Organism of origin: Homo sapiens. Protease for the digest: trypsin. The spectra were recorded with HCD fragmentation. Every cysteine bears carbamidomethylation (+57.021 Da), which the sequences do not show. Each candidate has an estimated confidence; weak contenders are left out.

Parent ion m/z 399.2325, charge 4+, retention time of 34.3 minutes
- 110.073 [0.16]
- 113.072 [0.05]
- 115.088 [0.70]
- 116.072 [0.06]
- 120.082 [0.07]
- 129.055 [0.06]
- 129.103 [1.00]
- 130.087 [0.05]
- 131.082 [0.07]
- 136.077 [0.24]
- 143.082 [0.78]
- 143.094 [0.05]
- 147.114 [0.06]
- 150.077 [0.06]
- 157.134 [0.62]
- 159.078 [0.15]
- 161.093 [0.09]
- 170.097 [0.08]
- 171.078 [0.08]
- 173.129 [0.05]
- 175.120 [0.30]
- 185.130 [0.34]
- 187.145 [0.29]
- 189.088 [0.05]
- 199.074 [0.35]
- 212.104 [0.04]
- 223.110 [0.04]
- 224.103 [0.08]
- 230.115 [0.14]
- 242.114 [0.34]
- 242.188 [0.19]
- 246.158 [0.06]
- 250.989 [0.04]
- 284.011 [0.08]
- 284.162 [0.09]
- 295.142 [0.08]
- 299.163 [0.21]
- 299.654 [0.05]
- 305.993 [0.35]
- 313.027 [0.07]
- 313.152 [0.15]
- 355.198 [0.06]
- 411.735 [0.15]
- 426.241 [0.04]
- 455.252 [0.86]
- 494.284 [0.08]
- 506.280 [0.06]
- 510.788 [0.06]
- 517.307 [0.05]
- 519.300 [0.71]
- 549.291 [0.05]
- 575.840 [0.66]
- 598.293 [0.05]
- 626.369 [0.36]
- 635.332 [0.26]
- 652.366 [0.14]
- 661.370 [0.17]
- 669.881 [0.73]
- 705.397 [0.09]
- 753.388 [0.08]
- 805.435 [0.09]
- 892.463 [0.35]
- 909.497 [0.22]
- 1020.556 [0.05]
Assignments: y1 +R = 175.120 | y2 +A = 246.158 | y7²⁺ = 411.735 | y8 +S = 909.497 | y8²⁺ = 455.252 | y9²⁺ +K = 519.300 | y10²⁺ +L = 575.840 | y11²⁺ +T = 626.369 | y12²⁺ +S = 669.881 | y13²⁺ +A = 705.397 | y14³⁺ +A = 494.284 | b2 +IA = 185.130 | y5-NH3 = 635.332 | y7-NH3 = 805.435 | y8-NH3 = 892.463 | y9-NH3 = 1020.556 | y9-NH3²⁺ = 510.788 | y12-NH3²⁺ = 661.370 | b5-H2O = 426.241 | a2 = 157.134 | internal AA-CO = 115.088 | internal AS-CO = 131.082 | internal AA = 143.082 | internal AS = 159.078 | internal ST-CO = 161.093 | internal ST-H2O = 171.078 | internal ST = 189.088 | internal AAS-H2O = 212.104 | internal AAS = 230.115 | internal LK = 242.188 | imm Y = 136.077
Likeliest peptide: IAASTLKSGISYRAR, 99%
Chemical formula: C69H120N22O21
Bond coverage: 10 of 14
Protein's organism: Homo sapiens
Stretches of unproven order: G9-R13